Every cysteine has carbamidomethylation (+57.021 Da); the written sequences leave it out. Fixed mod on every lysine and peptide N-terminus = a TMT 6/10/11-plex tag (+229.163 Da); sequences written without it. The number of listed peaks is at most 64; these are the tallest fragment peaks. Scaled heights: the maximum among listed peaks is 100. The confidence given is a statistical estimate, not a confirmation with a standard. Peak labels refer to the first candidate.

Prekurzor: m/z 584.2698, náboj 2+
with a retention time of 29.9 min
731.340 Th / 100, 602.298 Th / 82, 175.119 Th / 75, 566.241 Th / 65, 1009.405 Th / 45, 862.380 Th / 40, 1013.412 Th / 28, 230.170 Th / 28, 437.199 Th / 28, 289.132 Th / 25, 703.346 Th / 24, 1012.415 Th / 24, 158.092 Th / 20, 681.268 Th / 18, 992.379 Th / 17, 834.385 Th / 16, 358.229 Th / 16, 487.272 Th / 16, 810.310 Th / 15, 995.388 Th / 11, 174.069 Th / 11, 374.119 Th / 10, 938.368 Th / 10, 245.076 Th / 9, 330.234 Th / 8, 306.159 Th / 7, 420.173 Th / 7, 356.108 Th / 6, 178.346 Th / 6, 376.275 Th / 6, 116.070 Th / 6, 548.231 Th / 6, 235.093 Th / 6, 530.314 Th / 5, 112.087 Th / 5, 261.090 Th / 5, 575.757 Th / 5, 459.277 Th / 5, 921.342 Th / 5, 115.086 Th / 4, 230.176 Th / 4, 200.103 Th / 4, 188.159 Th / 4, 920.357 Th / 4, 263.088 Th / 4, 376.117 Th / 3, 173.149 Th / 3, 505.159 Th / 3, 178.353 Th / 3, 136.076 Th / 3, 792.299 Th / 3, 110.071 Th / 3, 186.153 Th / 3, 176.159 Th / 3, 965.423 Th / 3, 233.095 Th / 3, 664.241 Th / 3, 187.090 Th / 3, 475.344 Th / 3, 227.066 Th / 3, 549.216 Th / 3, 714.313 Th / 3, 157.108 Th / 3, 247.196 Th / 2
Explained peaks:
| m/z | ion |
|---|---|
| 175.119 | y1 |
| 306.159 | y2 |
| 437.199 | y3 |
| 566.241 | y4 |
| 681.268 | y5 |
| 810.310 | y6 |
| 358.229 | b1 |
| 487.272 | b2 |
| 602.298 | b3 |
| 731.340 | b4 |
| 862.380 | b5 |
| 157.108 | y1-H2O |
| 158.092 | y1-NH3 |
| 289.132 | y2-NH3 |
| 420.173 | y3-NH3 |
| 548.231 | y4-H2O |
| 549.216 | y4-NH3 |
| 664.241 | y5-NH3 |
| 792.299 | y6-H2O |
| 714.313 | b4-NH3 |
| 330.234 | a1 |
| 459.277 | a2 |
| 703.346 | a4 |
| 834.385 | a5 |
| 575.757 | p-NH3²⁺ |
| 227.066 | int ED-H2O |
| 233.095 | int EM-CO |
| 235.093 | int MM-CO |
| 245.076 | int ED |
| 261.090 | int EM |
| 263.088 | int MM |
| 356.108 | int EDE-H2O |
| 374.119 | int EDE |
| 376.117 | int DEM |
| 505.159 | int EDEM |
| 112.087 | R-NH3 immonium |
| 230.170 | cleaved tag |
Match: QEDEMMR (high)
Modifications: only the fixed ones
Molecular formula: C43[13C]4H79N12[15N]O17S2
Theoretical neutral mass: 1166.5263 Da
Matched intensity: 75%
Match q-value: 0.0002
Protein: Actin-related protein 2/3 complex subunit 3 (Arpc3, Q9JM76)
Location: 124-130
Species: Mus musculus
Neutral mass: 1166.525 Da
Order taken from the database: none

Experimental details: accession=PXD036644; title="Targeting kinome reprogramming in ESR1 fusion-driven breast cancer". Organisms in this study: Homo sapiens and Mus musculus. Experimental condition: material: patient-derived xenograft tumor; clinical group: ER-positive breast cancer; fraction: 04. Digestion enzyme: trypsin. The instrument in this experiment was LTQ Orbitrap; ions were fragmented by HCD.